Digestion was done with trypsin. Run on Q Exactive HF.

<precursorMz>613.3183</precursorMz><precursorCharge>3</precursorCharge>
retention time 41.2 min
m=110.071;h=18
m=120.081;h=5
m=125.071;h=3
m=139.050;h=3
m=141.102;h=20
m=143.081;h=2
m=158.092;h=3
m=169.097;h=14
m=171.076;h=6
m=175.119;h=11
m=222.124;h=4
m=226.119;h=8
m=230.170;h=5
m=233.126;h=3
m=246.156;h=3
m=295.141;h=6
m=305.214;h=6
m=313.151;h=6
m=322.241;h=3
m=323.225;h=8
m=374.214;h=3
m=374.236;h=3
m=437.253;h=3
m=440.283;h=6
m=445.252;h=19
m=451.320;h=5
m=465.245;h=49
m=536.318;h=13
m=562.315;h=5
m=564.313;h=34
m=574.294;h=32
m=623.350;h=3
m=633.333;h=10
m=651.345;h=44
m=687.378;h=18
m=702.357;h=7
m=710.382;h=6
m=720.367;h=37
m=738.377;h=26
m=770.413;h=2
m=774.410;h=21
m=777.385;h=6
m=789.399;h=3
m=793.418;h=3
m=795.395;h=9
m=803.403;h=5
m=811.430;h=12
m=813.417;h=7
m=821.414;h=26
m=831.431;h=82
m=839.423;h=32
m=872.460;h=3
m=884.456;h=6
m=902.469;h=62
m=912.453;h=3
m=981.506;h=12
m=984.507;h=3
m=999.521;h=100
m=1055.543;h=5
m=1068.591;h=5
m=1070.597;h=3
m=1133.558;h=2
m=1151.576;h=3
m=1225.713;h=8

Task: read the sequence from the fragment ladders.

Neutral mass 1836.933 Da (precursor m/z 613.3183, 3+).

y ions: C-terminus first, starting mass water plus a proton (19.018):
y1 175.119: +156.101 = R
y2 246.156: +71.037 = A
y3 374.214: +128.058 = Q
y4 445.252: +71.038 = A
y5 574.294: +129.042 = E
y6 687.378: +113.084 = L/I
y7 774.410: +87.032 = S
y8 831.431: +57.021 = G
y9 902.469: +71.038 = A
y10 999.521: +97.052 = P
From the last y ion to the whole peptide (MH+): 838.42 = an open gap

b-ion ladder, read starting at the N-terminus, from a single proton (1.007):
b1 465.245: +464.238 = C(+57.02) with the terminal +304.21
b2 564.313: +99.068 = V
b3 651.345: +87.032 = S
b4 738.377: +87.032 = S
b5 839.423: +101.046 = T
b? 1151.576: +312.153 = an open gap

We match the spectrum to [TMTpro]-C[Carbamidomethyl]VSSTPAGSIEAQAR, calculated mass 1836.932 Da. The mass differences alone cannot distinguish L from I.

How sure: very high
Peak annotations:
  175.12 y1+ +R
  246.16 y2+ +A
  374.21 y3+ +Q
  445.25 y4+ +A
  574.29 y5+ +E
  687.38 y6+ +I
  774.41 y7+ +S
  831.43 y8+ +G
  902.47 y9+ +A
  999.52 y10+ +P
  465.25 b1+ +[TMTpro]-C[Carbamidomethyl]
  564.31 b2+ +V
  651.35 b3+ +S
  738.38 b4+ +S
  839.42 b5+ +T
  1151.58 b9+
  158.09 y1-NH3+
  813.42 y8-H2O+
  884.46 y9-H2O+
  981.51 y10-H2O+
  633.33 b3-H2O+
  720.37 b4-H2O+
  821.41 b5-H2O+
  1133.56 b9-H2O+
  437.25 a1+
  536.32 a2+
  623.35 a3+
  710.38 a4+
  811.43 a5+
  141.10 int PA-CO
  169.10 int PA
  226.12 int PAG
  313.15 int PAGS
  305.21 cleaved tag